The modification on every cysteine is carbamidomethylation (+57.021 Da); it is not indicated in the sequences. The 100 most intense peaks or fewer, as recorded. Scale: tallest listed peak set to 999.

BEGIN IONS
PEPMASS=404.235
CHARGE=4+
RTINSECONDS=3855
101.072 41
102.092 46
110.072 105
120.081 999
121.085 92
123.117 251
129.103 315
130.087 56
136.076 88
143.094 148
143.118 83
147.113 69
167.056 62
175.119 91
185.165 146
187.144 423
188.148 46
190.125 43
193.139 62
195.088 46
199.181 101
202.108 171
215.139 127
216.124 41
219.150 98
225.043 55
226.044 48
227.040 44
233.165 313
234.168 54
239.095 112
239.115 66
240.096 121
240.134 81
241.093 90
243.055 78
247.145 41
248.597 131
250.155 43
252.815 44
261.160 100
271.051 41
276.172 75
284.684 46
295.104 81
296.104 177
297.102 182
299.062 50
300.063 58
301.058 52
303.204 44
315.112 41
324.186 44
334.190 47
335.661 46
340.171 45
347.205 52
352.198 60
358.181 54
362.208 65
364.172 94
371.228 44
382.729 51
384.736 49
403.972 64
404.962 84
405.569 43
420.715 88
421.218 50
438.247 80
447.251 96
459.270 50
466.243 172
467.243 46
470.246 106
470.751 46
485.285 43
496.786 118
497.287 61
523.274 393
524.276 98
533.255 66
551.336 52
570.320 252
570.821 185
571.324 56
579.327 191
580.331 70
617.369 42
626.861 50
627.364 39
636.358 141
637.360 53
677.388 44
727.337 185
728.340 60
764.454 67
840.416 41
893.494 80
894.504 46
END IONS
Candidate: FITLFVEKLPNHR
Certainty: 0.99
Calculated mass: 1612.9089 Da
Cleavages seen: 9 of 12
Neutral mass: 1612.911 Da
Stretches of unproven order: F1-I2, P10-H12
Explained peaks: 110.07 immonium H, 120.08 immonium F, 121.09 immonium F M+1, 175.12 y(1), 233.17 a(2), 234.17 a(2) M+1, 261.16 b(2), 362.21 b(3), 371.23 int. EKL, 382.73 y(6)(2+), 438.25 y(7)-18(2+), 447.25 y(7)(2+), 496.79 y(8)(2+), 497.29 y(8)(2+) M+1, 523.27 y(4), 524.28 y(4) M+1, 570.32 y(9)(2+), 570.82 y(9)(2+) M+1, 571.32 y(9)(2+) M+2, 626.86 y(10)(2+), 627.36 y(10)(2+) M+1, 636.36 y(5), 637.36 y(5) M+1, 677.39 y(11)(2+), 764.45 y(6), 893.49 y(7), 894.50 y(7) M+1

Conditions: The origin of the sample is Homo sapiens. Conditions of this sample: extract: K-GG peptide immunoprecipitation. For digestion, trypsin was used. Frag. method: HCD.